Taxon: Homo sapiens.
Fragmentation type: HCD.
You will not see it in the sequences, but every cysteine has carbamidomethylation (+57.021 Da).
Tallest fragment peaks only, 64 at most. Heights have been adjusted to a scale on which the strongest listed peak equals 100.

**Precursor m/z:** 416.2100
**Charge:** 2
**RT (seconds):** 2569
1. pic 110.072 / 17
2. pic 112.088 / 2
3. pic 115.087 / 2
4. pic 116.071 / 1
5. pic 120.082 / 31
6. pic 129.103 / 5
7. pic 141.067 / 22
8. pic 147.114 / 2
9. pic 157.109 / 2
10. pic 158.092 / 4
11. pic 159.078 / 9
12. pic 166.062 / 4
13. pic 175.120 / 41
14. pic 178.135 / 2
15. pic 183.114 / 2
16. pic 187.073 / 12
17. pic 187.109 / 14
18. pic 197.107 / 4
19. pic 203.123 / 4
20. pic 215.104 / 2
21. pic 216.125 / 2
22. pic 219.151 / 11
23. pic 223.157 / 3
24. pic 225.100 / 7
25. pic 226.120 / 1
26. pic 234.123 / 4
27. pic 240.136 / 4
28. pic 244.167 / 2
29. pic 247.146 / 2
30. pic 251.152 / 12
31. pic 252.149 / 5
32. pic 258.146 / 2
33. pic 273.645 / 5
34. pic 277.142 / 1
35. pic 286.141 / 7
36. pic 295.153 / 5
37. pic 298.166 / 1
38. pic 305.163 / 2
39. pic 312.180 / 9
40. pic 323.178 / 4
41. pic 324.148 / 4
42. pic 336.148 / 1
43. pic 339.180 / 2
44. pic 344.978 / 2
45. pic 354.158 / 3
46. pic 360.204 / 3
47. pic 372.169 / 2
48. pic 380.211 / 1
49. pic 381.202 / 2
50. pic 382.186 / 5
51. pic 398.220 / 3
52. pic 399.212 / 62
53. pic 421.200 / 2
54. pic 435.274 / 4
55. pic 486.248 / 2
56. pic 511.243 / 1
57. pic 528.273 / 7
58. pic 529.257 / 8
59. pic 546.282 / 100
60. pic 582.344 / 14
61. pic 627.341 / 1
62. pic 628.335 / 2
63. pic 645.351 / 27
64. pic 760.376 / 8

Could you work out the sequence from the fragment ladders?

For the precursor at m/z 416.2100 in charge state 2+, the neutral mass is 830.405 Da.

Here is the y series, read from the C-terminus and starting from water plus a proton (19.018):
y1 175.120: +156.102 = R
y2 312.180: +137.060 = H
y3 399.212: +87.032 = S
y4 546.282: +147.070 = F
y5 645.351: +99.069 = V
y6 760.376: +115.025 = D
The gap from the last y ion to the whole peptide (MH+) is 71.04, which corresponds to A

The b series is read from the N-terminus and starts from a proton (1.007):
b(n) 187.073: +186.066 = perhaps W, or A + D, or E + G (order unknown)
b(n) 286.141: +99.068 = V

The sequence assigned to this spectrum is ADVFSHR, and its computed mass is 830.404 Da.

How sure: 0.99
Interpreted peaks:
ion	m/z
H immonium	110.072
R-NH3 immonium	112.088
F immonium	120.082
y1-H2O	157.109
y1-NH3	158.092
a2	159.078
y1	175.120
b2	187.073
internal-DV-CO	187.109
internal-DV	215.104
internal-VF-CO	219.151
internal-SH	225.100
internal-VF	247.146
a3	258.146
y4^2+	273.645
b3	286.141
y2-NH3	295.153
y2	312.180
y5^2+	323.178
internal-FSH-H2O	354.158
internal-FSH	372.169
y3-H2O	381.202
y3-NH3	382.186
y3	399.212
y4-H2O	528.273
y4-NH3	529.257
y4	546.282
y5-H2O	627.341
y5	645.351
y6	760.376